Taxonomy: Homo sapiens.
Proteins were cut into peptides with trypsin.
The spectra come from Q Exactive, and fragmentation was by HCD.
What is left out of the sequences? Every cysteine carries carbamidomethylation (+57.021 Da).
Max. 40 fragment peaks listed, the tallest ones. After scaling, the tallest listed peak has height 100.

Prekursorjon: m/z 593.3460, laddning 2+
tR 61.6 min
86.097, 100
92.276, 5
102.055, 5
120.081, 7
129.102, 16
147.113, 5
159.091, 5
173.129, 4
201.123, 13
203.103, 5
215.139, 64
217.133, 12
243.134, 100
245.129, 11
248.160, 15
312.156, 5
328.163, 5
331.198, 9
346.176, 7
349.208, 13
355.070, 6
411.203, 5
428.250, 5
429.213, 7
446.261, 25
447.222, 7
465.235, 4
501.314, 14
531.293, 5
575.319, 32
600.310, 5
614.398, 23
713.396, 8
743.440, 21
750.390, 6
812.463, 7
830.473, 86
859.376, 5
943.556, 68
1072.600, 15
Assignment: IEISELNRVI
Conf.: firm, 99%
Modifications: none
Elemental formula: C52H92N14O17
Calculated monoisotopic mass: 1184.6765 Da
Precursor error: +0.8 ppm
Measured neutral mass: 1184.677 Da
Cleavage: one end was not made by the enzyme
Order not shown by the fragments: N7-I10
Peak identities:
- immonium L/I, 86.10
- immonium E, 102.06
- internal-IS-CO, 173.13
- internal-IS, 201.12
- a2, 215.14
- b2, 243.13
- y4, 501.31
- y5, 614.40
- y6, 743.44
- y7-H2O, 812.46
- y7, 830.47
- y8, 943.56
- y9, 1072.60